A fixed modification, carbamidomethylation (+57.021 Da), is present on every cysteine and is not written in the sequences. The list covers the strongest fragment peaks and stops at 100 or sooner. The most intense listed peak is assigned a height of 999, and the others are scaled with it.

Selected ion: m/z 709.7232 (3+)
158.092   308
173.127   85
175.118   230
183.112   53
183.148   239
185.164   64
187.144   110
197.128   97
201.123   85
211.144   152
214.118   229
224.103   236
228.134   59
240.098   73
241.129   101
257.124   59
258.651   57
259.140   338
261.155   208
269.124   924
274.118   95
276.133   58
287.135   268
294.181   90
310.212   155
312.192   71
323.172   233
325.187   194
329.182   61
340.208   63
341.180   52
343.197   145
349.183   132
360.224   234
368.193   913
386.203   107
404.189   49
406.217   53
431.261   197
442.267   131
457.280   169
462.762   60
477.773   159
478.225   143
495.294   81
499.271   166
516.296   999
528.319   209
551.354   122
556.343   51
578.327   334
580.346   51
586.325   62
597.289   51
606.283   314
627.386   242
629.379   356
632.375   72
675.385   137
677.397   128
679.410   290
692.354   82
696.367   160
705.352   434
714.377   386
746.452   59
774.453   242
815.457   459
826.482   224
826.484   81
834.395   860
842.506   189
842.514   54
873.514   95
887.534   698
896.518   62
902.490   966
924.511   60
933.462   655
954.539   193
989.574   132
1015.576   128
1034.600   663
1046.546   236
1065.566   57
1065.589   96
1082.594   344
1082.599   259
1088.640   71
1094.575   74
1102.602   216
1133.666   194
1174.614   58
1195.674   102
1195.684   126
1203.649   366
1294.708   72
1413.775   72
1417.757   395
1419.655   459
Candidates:
  ITQVGSQPITSISWLPMLR: 99%
Formula: C96H159N25O27S
Theoretical neutral mass: 2126.1558 Da
Error: -3.8 ppm
Peptide ends: one end was not made by the enzyme
Annotation:
- y1-NH3, 158.092
- y1, 175.118
- a2, 187.144
- b2-H2O, 197.128
- y4²⁺, 258.651
- int. PIT-H2O, 294.181
- int. PIT, 312.192
- b3-H2O, 325.187
- int. TQV, 329.182
- b3, 343.197
- int. TQVG, 386.203
- b4, 442.267
- y4-NH3, 499.271
- y4, 516.296
- b6, 586.325
- y5, 629.379
- b7-H2O, 696.367
- b7, 714.377
- y6, 815.457
- a9, 896.518
- y7, 902.490
- b9, 924.511
- y8, 1015.576
- b11-H2O, 1094.575
- y9, 1102.602
- y10, 1203.649
- b13-H2O, 1294.708
- y12, 1413.775

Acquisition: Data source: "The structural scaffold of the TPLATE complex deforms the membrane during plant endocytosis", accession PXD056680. The sample analysed here came from Arabidopsis thaliana. The study determines the structure and flexibility of the plant TPLATE endocytic complex by integrative structural approaches including crosslinking mass spectrometry. Protease for the digest: trypsin. Peptides were fragmented with HCD.